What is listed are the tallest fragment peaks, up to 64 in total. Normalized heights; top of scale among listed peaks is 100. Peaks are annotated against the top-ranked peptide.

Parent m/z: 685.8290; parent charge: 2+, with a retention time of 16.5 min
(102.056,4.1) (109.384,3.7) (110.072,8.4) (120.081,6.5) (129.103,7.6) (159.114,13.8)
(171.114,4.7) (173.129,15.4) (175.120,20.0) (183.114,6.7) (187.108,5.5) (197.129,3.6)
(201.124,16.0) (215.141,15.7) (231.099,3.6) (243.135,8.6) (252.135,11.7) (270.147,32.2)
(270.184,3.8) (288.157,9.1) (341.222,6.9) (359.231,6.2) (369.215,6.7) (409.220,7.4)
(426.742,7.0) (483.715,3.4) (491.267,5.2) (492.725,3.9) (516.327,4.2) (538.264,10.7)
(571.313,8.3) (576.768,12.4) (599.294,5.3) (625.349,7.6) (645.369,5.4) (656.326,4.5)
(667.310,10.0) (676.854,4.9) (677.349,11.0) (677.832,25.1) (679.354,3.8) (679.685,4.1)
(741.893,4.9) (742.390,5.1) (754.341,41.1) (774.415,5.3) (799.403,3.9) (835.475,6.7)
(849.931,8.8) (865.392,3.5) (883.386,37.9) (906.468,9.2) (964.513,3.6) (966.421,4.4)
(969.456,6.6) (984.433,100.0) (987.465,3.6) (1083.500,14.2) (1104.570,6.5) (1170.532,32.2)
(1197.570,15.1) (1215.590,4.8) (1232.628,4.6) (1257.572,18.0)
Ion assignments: 102.056: Imm-E, 120.081: Imm-F, 159.114: internal SV-CO, 173.129: a2, 175.120: y1, 183.114: b2-H2O, 187.108: internal SV, 201.124: b2, 231.099: internal TE, 270.147: b3-H2O, 288.157: b3, 369.215: b4-H2O, 409.220: y3, 483.715: y8-H2O++, 492.725: y8++, 538.264: y4, 576.768: y10-H2O++, 667.310: y5, 754.341: y6, 883.386: y7, 966.421: y8-H2O, 984.433: y8, 1083.500: y9, 1170.532: y10, 1257.572: y11
Possible peptides:
* LSSVTESEEFSR | 99%
Elemental formula: C57H91N15O24
Theoretical neutral mass: 1369.6361 Da
Matched intensity: 62%
Stretches of unproven order: F10-S11
Apparently also in the isolation window: ELITDLHQGSSVEEVKNR, charge 3, m/z 685.36; its peaks: 243.135: b2, 516.327: y4, 645.369: y5, 774.415: y6, 1104.570: y10, 1232.628: y11

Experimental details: Organism: Acididesulfobacillus acetoxydans. The sample: strain: DSM 29876; material: cells; medium: anoxic basal medium with glycerol and yeast extract; time: mid-exponential phase; treatment: sulfate as electron acceptor (20 mM sulfate). Peptides were produced with trypsin as the protease. Instrument and fragmentation method: Orbitrap Exploris 480, HCD.